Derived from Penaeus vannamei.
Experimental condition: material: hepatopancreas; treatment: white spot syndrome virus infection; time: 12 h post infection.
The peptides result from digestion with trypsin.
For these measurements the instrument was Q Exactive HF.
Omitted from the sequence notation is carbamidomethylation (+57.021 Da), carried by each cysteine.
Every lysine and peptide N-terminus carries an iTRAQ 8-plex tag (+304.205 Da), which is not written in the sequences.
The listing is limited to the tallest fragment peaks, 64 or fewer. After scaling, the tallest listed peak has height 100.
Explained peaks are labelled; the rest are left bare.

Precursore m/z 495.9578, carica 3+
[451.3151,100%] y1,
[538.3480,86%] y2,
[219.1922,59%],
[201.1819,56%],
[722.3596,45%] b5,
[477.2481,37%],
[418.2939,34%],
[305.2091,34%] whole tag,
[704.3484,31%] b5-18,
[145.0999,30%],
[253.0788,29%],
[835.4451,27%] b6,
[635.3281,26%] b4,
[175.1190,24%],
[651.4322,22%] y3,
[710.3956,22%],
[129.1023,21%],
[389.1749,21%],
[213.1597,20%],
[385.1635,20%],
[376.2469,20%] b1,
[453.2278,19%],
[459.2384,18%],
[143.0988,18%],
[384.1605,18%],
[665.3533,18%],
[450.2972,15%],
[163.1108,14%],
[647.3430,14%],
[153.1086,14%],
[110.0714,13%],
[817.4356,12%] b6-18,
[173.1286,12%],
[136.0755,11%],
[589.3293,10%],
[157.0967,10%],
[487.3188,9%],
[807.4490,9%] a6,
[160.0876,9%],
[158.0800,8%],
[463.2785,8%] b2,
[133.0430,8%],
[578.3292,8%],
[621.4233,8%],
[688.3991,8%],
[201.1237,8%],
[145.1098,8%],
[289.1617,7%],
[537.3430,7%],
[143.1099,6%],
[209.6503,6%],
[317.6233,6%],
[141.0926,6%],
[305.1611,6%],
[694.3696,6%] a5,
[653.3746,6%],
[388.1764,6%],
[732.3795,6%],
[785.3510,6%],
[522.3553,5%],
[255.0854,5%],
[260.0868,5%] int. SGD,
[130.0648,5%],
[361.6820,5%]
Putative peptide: ASGDSLLSK (probable, 90%)
Modified residues: only the fixed ones | Calculated monoisotopic mass: 1484.8660 Da | Precursor mass error: -9.7 ppm | Bonds covered: 7 of 8 | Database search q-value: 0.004 | Protein: Golgi-associated plant pathogenesis-related protein 1 (C7M84_010544, A0A423T3S5) | Residues: 92-100 | Observed mass: 1484.852 Da